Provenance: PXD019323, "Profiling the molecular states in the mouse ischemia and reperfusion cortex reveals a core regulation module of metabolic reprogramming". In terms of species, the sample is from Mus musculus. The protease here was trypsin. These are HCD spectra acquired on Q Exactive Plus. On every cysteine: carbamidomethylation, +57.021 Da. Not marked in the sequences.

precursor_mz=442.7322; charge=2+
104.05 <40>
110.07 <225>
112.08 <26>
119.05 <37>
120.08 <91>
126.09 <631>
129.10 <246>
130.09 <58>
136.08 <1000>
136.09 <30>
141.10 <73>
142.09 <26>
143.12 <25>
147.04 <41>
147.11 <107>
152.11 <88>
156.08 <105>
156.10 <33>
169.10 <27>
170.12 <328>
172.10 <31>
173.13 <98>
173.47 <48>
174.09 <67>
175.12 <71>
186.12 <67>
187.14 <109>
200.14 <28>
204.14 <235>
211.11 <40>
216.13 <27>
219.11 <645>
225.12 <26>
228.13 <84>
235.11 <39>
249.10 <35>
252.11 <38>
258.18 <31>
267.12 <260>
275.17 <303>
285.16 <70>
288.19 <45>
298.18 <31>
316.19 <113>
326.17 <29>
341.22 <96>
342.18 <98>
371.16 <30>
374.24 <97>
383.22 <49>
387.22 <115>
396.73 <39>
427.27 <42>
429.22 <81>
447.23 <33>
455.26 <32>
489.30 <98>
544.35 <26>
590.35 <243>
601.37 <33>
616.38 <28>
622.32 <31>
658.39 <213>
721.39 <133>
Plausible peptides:
1) YMTK(+86.04)AGK | fairly high, 90%
Precursor error: +2.8 ppm; Organism: Mus musculus; Order not fixed by the main ion series: none
Fragment ions: y1 147.11 | y2 204.14 | y3 275.17 | y4 489.30 | y5 590.35 | y6 721.39 | y1-H2O 129.10 | y1-NH3 130.09 | y2-H2O 186.12 | a2 267.12 | int(TK(+86.04)A) 387.22 | int(MTK(+86.04)-H2O) 429.22 | int(MTK(+86.04)) 447.23 | immonium M 104.05 | immonium Y 136.08